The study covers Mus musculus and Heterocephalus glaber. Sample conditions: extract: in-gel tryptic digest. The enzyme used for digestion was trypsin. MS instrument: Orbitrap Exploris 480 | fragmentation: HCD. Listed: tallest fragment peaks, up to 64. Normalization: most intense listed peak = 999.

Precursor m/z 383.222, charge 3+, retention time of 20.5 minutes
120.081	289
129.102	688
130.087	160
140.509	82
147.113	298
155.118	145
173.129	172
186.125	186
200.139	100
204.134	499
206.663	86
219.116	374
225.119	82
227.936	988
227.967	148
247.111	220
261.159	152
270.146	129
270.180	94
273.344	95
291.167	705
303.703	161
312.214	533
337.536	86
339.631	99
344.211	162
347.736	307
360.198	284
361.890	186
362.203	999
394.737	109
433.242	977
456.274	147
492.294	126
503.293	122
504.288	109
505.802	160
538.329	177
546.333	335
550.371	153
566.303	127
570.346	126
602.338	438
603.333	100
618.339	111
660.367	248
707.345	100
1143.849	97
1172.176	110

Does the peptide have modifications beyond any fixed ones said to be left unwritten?
Yes, it has oxidation on M1.

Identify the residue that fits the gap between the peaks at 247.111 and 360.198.
The peaks are 113.087 apart, matching leucine or isoleucine (L/I) with residue mass 113.084.

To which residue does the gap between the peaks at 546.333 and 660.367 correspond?
Subtraction gives 114.034, which matches the residue mass of asparagine (N) (114.043).

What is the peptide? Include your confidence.
M[Oxidation]VLKNIAASGK
P(correct): 0.99

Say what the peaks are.
y1-H2O = 129.102 | y1-NH3 = 130.087 | y1 = 147.113 | y2-H2O = 186.125 | y2 = 204.134 | a2 = 219.116 | b2 = 247.111 | y3 = 291.167 | b3 = 360.198 | precursor-CH4SO^3+ = 361.890 | y4 = 362.203 | y8^2+ = 394.737 | y5 = 433.242 | y10-NH3^2+ = 492.294 | y6 = 546.333 | b5 = 602.338 | y7 = 660.367

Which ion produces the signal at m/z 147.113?
m/z 147.113 is assigned as y1, that is, the last residue (K), charge 1+.

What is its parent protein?
Glycogen phosphorylase, liver form (Pygl, Q9ET01, Mus musculus), residues 801 to 811; it is shared, with other genes numbering 2.

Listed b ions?
b2, b3 and b5.